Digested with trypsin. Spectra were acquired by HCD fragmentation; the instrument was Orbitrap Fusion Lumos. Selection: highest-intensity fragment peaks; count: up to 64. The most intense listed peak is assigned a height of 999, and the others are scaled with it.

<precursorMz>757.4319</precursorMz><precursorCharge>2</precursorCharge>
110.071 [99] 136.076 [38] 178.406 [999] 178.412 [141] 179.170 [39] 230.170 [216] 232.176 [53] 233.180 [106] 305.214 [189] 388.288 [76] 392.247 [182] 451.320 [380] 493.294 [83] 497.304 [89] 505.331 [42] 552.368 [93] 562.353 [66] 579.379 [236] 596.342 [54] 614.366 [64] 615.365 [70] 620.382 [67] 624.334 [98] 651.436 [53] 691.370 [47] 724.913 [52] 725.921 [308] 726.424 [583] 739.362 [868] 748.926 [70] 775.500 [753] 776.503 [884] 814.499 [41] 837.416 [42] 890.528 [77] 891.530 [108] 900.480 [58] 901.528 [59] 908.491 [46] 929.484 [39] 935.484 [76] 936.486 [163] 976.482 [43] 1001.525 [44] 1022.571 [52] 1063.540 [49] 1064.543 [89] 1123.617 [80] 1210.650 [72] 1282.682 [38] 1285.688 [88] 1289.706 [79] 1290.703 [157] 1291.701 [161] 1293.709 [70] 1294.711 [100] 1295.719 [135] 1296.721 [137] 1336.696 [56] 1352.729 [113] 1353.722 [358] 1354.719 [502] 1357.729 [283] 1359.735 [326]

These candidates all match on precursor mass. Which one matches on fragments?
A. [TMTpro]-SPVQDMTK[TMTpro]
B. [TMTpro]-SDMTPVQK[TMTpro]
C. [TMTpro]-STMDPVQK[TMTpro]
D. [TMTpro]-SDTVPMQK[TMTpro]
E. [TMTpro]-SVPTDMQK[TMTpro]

C, i.e. [TMTpro]-STMDPVQK[TMTpro].

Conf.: 99%
Labelled peaks: y(1) +K[TMTpro] at 451.320, y(2) +Q at 579.379, y(4) +PV at 775.500, y(5) +D at 890.528, b(1) +[TMTpro]-S at 392.247, b(2) +T at 493.294, b(3) +M at 624.334, b(4) +D at 739.362, b(6) +PV at 935.484, b(7) +Q at 1063.540, y(2)-NH3 at 562.353, a(3) at 596.342, whole tag at 305.214